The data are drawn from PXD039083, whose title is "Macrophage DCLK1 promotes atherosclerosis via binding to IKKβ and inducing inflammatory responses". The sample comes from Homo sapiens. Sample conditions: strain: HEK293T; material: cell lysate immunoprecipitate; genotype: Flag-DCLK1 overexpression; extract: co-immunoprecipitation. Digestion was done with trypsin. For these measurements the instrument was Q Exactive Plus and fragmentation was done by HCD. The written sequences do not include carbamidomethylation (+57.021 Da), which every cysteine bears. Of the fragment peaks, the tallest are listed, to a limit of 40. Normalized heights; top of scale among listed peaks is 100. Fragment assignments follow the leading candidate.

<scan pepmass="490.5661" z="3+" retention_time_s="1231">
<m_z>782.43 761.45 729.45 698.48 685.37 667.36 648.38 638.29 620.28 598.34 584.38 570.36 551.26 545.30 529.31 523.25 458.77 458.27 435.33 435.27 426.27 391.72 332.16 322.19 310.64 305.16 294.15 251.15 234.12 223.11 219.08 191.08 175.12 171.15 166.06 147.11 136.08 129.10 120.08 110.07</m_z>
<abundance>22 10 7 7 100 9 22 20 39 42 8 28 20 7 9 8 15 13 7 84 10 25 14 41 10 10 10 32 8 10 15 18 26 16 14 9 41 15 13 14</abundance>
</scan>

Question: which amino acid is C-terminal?
R, arginine.

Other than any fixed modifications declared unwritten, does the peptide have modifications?
Yes. To report: oxidation on M7.

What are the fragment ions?
175.12 y1, 322.19 y2, 435.27 y3, 598.34 y4, 685.37 y5, 251.15 b2, 551.26 b5, 638.29 b6, 305.16 y2-NH3, 667.36 y5-H2O, 620.28 b6-H2O, 310.64 b6-H2O(2+), 110.07 imm(H), 120.08 imm(F), 136.08 imm(Y)

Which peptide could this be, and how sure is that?
IHNGESM(+15.99)SYLFR (99%)

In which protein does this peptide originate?
Phosphoribosyl pyrophosphate synthase-associated protein 2 (PRPSAP2, O60256), residues 352 to 363.

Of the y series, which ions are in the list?
y1, y2, y3, y4 and y5.

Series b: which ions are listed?
b2, b5 and b6.